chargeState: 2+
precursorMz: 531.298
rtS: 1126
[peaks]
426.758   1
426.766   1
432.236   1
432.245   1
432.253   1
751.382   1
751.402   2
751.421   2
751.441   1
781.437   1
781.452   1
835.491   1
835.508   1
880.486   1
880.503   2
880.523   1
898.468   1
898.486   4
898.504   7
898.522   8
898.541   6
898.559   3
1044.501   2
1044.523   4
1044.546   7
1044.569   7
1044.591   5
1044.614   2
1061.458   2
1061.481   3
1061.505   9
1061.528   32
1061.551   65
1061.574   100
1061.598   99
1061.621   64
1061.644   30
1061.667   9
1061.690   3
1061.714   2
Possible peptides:
* GPRKGREVY 90%
Mods: none | Elemental formula: C46H76N16O13 | Monoisotopic mass: 1060.5778 Da | Share of listed intensity explained: 1% | Backbone bonds with an ion: 3 of 8 | Taxon: Homo sapiens
Fragment annotation: y6 = 751.402; b7 = 781.437; b8 = 880.503; b8-NH3++ = 432.245

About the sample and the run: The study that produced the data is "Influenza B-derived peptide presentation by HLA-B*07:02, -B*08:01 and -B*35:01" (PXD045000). Source species: Homo sapiens. Recorded for this sample: strain: C1R.B*35:01; material: B-lymphoblastoid cells; genotype: transfected with HLA-B*35:01; treatment: uninfected; extract: HLA class I peptides immunopurified with W6/32 antibody; fraction: pool 7. The experiment did not involve protease digestion of the sample. The instrument in this experiment was Q Exactive.